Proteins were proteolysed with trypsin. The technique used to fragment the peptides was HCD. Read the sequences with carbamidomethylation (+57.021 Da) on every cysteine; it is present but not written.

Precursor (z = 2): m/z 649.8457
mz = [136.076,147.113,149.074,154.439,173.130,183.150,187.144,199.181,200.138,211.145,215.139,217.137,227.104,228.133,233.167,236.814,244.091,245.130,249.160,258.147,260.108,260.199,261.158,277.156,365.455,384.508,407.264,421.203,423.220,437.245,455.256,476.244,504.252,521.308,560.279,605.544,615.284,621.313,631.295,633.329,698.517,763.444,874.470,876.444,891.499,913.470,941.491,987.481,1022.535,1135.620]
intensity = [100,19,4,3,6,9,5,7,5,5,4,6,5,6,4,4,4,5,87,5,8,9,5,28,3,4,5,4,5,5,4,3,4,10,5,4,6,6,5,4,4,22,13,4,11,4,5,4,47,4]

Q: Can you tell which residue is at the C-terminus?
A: Lysine (K).

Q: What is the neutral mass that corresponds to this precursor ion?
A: Taking the proton mass 1.00728 off the m/z and then multiplying by 2 gives 1297.677 Da.

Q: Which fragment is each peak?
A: 147.113 = y1 +K | 260.199 = y2 +L | 407.264 = y3 +F | 521.308 = y4 +N | 763.444 = y6 +LE | 891.499 = y7 +Q | 1022.535 = y8 +M | 1135.620 = y9 +I | 277.156 = b2 +YI | 633.329 = y5-NH3 | 874.470 = y7-NH3 | 437.245 = y7-H2O++ | 249.160 = a2 | 217.137 = int(IM-CO) | 233.167 = int(FL-CO) | 244.091 = int(EN) | 245.130 = int(IM) | 260.108 = int(MQ) | 261.158 = int(FL) | 136.076 = Y immonium

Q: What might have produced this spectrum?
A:
- YIMQLENFLK (firm)